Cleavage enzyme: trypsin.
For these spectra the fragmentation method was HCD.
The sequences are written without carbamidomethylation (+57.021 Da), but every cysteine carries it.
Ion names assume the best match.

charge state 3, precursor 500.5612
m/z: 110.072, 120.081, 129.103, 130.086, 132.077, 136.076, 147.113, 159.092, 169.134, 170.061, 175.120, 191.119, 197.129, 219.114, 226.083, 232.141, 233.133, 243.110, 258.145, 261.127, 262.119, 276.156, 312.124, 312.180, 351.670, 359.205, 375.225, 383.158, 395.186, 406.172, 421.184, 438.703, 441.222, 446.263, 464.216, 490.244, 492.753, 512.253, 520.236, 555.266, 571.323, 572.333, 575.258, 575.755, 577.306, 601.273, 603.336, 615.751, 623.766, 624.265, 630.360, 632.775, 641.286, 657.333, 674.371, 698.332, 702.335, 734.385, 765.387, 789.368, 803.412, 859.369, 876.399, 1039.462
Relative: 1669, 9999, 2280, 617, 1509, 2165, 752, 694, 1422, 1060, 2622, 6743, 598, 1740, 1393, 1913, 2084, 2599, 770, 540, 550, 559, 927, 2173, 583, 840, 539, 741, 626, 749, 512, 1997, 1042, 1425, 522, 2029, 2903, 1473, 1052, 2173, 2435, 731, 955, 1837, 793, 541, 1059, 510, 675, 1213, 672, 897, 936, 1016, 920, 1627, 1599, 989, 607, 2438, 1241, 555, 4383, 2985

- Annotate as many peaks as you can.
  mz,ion
110.072,Imm-H
120.081,Imm-F
136.076,Imm-Y
175.120,y1
191.119,a2
219.114,b2
243.110,NQ internal
262.119,FN internal
312.180,y2
351.670,y5++
395.186,y6++
406.172,NQY internal
438.703,y7++
441.222,y3
520.236,y8++
555.266,y4
575.258,y9-H2O++
575.755,y9-NH3++
632.775,y10-NH3++
641.286,y10++
702.335,y5
789.368,y6
859.369,y7-NH3
876.399,y7
1039.462,y8

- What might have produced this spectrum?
  AFNQYSSFNEHR
Match probability: 99%
Other possibilities: none found

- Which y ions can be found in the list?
  y1, y2, y3, y4, y5, y6, y7, y8 and y10.